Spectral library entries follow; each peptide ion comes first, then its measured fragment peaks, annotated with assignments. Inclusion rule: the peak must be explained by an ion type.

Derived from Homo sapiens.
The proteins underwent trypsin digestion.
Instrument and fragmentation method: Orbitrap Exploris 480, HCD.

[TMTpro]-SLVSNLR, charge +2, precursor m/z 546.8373
112.087=0.100 imm(R-NH3)
158.092=0.200 y1-NH3
175.119=1.000 y1
271.176=0.138 y2-NH3
288.202=0.103 y2
305.214=0.665 intact tag
385.219=0.117 y3-NH3
392.245=0.226 b1
505.331=0.255 b2
537.834=0.133 precursor-H2O^2
588.347=0.103 y5
604.398=0.173 b3
691.429=0.130 b4
701.432=0.116 y6
805.471=0.347 b5
ID confidence: high, 99%

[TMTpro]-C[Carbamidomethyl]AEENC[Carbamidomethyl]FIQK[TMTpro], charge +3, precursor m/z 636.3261
120.080=1.000 imm(F)
201.087=0.038 int. AE
226.082=0.098 int. EN-H2O
226.163=0.034 y1^2
244.092=0.064 int. EN
275.080=0.049 int. NC[Carbamidomethyl]
280.111=0.087 int. C[Carbamidomethyl]F-CO
281.678=0.090 y2-NH3^2
305.214=0.187 intact tag
308.106=0.037 int. C[Carbamidomethyl]F
451.319=0.698 y1
465.244=0.313 b1
508.286=0.040 a2
536.281=0.406 b2
561.368=0.122 y2-H2O
562.350=0.365 y2-NH3
579.377=0.828 y2
665.323=0.689 b3
692.461=0.422 y3
766.368=0.052 a4
776.356=0.042 b4-H2O
794.366=0.521 b4
839.530=0.107 y4
880.413=0.043 a5
908.408=0.363 b5
1040.444=0.128 a6
1068.439=0.239 b6
1187.512=0.045 a7
1215.508=0.073 b7
ID confidence: high, 99%

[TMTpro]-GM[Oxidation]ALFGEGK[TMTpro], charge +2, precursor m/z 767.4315
305.214=0.106 intact tag
362.235=0.089 b1
445.271=0.053 b2-CH4SO
451.319=0.075 y1
508.340=0.198 y2
509.270=0.047 b2
516.308=0.098 b3-CH4SO
552.312=0.022 a3
580.307=0.071 b3
619.373=0.022 y3-H2O
629.392=0.167 b4-CH4SO
637.382=0.059 y3
665.397=0.031 a4
693.391=0.102 b4
694.403=0.259 y4
735.432=1.000 precursor-CH4SO^2
776.460=0.135 b5-CH4SO
812.462=0.020 a5
833.483=0.054 b6-CH4SO
840.459=0.062 b5
841.471=0.254 y5
954.556=0.094 y6
962.524=0.133 b7-CH4SO
1019.547=0.035 b8-CH4SO
1025.592=0.076 y7
1026.522=0.039 b7
1108.630=0.055 y8-CH4SO
ID confidence: high, 99%